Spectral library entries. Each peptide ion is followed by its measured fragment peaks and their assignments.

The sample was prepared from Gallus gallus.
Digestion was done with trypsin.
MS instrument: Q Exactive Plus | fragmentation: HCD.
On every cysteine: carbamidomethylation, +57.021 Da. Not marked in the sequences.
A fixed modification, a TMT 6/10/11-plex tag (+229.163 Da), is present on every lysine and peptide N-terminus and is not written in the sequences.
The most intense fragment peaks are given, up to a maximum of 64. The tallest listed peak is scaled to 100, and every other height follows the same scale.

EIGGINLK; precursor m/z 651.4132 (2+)
101.0710 6
175.1559 6
176.1607 6
188.1592 5
192.4467 5
218.5794 6
226.1189 13
230.1699 100 whole tag
268.3098 6
309.1544 10
315.2588 9
320.0919 7
327.1662 6
331.2177 21 a1
343.2538 11
359.2117 69 b1
359.2541 6 y1-NH3
376.2746 64 y1
444.3018 15 a2
472.2959 23 b2
475.3443 9
480.2664 19
489.3588 12 y2
511.3396 6
529.3193 8 b3
576.3840 7
586.3430 16 b4
593.3527 24
603.3962 25 y3
639.4001 14
642.9025 13 prec-NH3++
647.4296 8
671.4304 10 a5
679.3824 24
699.4222 21 b5
738.4828 6
747.4233 17
773.5026 9 y5
778.4534 6
813.4670 20 b6
830.5323 44 y6
846.4919 12
856.6798 6
910.5216 9
926.5537 17 b7
943.6065 29 y7
944.5773 9
1072.6519 18
1127.6425 10
1143.6959 30
1144.6945 74
Match probability: 0.99

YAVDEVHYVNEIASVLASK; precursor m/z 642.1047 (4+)
102.0548 4 imm. E
102.4840 5
109.1936 5
110.0711 19 imm. H
120.0808 5
121.8881 4
133.0858 5
152.8437 5
157.1332 6 internal-IA-CO
185.1275 6 internal-IA
230.1688 15 whole tag
362.2633 6
362.6346 5
376.2732 34 y1
462.3057 5
463.3053 61 y2
522.2682 31 b7++
534.3425 56 y3
603.8008 39 b8++
639.3403 6
647.4253 28 y4
653.3330 35 b9++
678.3682 7 b4
710.3514 32 b10++
760.8801 6
761.3759 9
774.8766 100 b11++
807.4138 10
809.4212 6
817.4180 7
831.4151 20 b12++
866.9313 15 b13++
901.4417 31 b14-H2O++
906.4723 20 b6
907.4581 9
911.6764 5
1305.5856 5
1700.5643 7
2515.3896 6
Match probability: 0.99

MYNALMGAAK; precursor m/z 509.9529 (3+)
101.0712 5
102.0551 2
104.0530 33 imm. M
110.0713 5
120.0807 18
136.0754 6 imm. Y
161.0741 2 internal-MG-CO
169.1328 4
175.1189 3
175.1558 3
176.1592 3
185.0918 3
187.1078 6
188.1599 3
189.0693 9 internal-MG
212.1028 2
217.1336 10
230.1698 41 whole tag
245.1287 4
248.1800 6
260.1051 5 internal-MGA
273.2116 3
278.1136 3 internal-YN
301.2078 7
319.6617 5
333.2152 3 a1
355.1786 5
361.2097 17 b1
375.2728 2
376.2749 60 y1
433.2963 3
446.3117 3
447.3120 50 y2
473.3281 7
487.3134 4
488.3098 2
504.3337 10
518.3492 19 y3
524.2727 16 b2
562.3182 5
563.3203 5
568.3661 5
569.3663 6
574.3653 4
575.3703 68 y4
580.3439 2
603.4042 3
604.4089 4
610.3206 6 a3
637.3074 4
638.3154 74 b3
639.4062 4
640.4057 5
677.3431 13
678.3470 18
681.3571 25 a4
684.3790 2
706.4100 30 y5
708.3417 4
709.3523 100 b4
775.3987 2
794.4387 8 a5
821.4333 2
822.4363 37 b5
Match probability: 0.99